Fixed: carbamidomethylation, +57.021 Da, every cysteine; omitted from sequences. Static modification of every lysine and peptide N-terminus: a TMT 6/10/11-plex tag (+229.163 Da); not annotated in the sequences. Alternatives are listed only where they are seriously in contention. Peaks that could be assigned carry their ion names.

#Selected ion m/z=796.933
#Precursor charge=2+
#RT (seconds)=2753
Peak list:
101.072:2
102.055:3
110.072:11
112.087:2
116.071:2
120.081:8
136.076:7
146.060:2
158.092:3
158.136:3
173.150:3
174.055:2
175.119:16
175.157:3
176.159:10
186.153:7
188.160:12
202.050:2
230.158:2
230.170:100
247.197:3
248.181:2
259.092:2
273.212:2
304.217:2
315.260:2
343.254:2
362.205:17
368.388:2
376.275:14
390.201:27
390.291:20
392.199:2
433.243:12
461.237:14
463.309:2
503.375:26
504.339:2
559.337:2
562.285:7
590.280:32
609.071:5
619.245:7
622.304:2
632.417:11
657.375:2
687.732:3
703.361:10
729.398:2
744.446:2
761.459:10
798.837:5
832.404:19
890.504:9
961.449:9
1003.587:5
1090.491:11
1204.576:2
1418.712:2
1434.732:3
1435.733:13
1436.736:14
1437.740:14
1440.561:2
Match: no reliable match

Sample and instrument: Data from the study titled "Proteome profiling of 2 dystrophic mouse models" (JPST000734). The sample was prepared from Mus musculus. Recorded for this sample: strain: C57BL/6 background; material: tibialis anterior muscle; health: mixed: healthy and Duchenne muscular dystrophy models; multiplexed genotypes: wild type, mdx, mdx52 (3 mice each); fraction: IEF fraction 53. enzyme=trypsin. Instrument: Q Exactive (fragmentation by HCD).